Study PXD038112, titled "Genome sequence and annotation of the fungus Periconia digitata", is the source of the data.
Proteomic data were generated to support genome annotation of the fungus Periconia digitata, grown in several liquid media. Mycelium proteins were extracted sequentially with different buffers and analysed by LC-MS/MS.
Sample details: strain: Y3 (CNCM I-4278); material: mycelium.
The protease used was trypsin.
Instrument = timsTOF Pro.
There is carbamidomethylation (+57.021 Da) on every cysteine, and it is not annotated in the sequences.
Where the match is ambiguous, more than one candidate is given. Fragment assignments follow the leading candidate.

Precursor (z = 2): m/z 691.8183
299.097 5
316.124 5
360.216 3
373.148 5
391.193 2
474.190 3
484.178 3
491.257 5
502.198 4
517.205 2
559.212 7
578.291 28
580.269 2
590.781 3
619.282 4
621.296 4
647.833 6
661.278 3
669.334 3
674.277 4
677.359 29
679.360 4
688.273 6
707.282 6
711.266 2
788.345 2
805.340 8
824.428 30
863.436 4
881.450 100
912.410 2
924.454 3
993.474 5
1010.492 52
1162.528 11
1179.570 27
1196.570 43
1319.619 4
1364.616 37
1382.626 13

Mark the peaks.
y4+: 491.257
y5+ +S: 578.291
y6+ +V: 677.359
y7+ +F: 824.428
y8+ +G: 881.450
y9+ +E: 1010.492
y10+ +W: 1196.570
b3+ +GEW: 373.148
b5+ +EG: 559.212
b7+ +FV: 805.340
y8-H2O+: 863.436
y9-NH3+: 993.474
b4-H2O+: 484.178
b6-H2O+: 688.273
parent+: 1382.626
GFVS internal: 391.193

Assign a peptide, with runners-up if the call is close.
GEWEGFVSMVNK [very high, 99%]

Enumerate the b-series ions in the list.
b3, b5 and b7.

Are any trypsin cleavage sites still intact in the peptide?
No missed cleavages.

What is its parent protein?
Dipeptidyl peptidase 3 (PDIGIT_LOCUS610, A0A9W4U3P8), residues 730 to 741.